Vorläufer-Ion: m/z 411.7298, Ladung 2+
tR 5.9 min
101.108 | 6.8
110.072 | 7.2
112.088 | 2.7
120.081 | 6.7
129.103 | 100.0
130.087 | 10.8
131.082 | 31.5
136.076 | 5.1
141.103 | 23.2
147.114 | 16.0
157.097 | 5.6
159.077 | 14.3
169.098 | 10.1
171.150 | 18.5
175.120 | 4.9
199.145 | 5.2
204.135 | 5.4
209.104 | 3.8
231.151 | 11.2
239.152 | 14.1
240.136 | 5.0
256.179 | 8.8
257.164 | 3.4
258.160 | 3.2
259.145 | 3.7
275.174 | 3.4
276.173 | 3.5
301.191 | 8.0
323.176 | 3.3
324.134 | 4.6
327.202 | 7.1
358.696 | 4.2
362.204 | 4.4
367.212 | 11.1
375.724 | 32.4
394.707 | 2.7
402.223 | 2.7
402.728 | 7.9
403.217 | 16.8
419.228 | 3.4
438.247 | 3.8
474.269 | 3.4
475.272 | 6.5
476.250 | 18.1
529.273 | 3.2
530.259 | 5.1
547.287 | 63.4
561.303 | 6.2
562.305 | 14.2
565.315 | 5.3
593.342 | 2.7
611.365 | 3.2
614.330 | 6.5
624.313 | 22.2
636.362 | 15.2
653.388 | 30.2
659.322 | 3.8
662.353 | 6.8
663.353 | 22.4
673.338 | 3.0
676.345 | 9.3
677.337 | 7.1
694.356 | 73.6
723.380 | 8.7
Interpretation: KFAGGSQK, probability 0.99
PTMs: none
Calculated monoisotopic mass: 821.4396 Da
Precursor mass error: +6.7 ppm
Intensity explained: 47%
Backbone bonds with an ion: 7 of 7
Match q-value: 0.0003
Protein match: Dissimilatory-type sulfite reductase subunit beta (dsrB, A0A4P6HUH6)
Protein positions: 122-129
Measured neutral mass: 821.445 Da
Order taken from the database: none
Assignments: 101.108 a1 | 120.081 F immonium | 129.103 y1-H2O | 130.087 y1-NH3 | 147.114 y1 | 257.164 y2-H2O | 258.160 b2-H2O | 259.145 b2-NH3 | 275.174 y2 | 276.173 b2 | 362.204 y3 | 402.728 parent-H2O++ | 403.217 parent-NH3++ | 419.228 y4 | 476.250 y5 | 529.273 y6-H2O | 530.259 y6-NH3 | 547.287 y6 | 659.322 b7-NH3 | 676.345 b7 | 694.356 y7

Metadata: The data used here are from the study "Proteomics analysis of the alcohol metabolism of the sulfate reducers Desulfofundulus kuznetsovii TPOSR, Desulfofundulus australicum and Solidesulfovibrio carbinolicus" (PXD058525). Sample conditions: material: cells; genotype: wild type; treatment: electron donor: ethanol; dose: 20 mM; medium: sulfate basal medium with cobalt and vitamin B12; time: mid-exponential phase. Digestion: trypsin. Fragmentation by HCD; spectra measured on Orbitrap Exploris 480.